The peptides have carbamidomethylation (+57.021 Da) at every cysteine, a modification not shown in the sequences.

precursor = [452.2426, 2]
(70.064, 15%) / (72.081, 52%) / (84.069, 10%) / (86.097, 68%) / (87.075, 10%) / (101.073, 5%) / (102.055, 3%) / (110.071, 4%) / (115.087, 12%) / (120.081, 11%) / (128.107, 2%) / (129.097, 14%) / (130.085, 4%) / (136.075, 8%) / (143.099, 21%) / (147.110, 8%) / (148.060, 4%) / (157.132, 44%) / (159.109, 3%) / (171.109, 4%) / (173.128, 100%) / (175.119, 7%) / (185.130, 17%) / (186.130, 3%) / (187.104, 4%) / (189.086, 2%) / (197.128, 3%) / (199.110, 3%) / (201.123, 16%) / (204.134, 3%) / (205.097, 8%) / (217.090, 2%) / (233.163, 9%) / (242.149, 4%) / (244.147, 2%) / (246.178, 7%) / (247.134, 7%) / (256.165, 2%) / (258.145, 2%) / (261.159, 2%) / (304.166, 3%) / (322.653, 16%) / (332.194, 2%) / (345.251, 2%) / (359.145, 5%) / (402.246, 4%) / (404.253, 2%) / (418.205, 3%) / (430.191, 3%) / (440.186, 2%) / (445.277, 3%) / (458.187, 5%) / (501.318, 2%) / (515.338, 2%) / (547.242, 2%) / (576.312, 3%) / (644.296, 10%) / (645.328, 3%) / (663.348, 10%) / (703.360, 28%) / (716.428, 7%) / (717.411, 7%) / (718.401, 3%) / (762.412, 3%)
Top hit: SLGADDVVK
Match probability: 98%
Modified residues: none
Formula: C38H66N10O15
Calculated mass: 902.4709 Da
Explained intensity: 46%
Cleavages seen: 5 of 8
Precursor neutral mass: 902.471 Da
Order taken from the database: S1-L2, A4-D6
Fragment assignments: 147.11 [y1], 246.18 [y2], 345.25 [y3], 703.36 [y7], 201.12 [b2], 258.15 [b3], 130.09 [y1-NH3], 173.13 [a2], 242.15 [internal LGA], 72.08 [V immonium], 86.10 [L/I immonium]

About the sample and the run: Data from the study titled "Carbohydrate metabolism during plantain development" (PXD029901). Sample from Musa AAB Group. Recorded for this sample: material: fruit pulp; extract: phenol extraction, ammonium acetate precipitation, tryptic digest. Digested with trypsin. Mass spectrometer used: Q Exactive.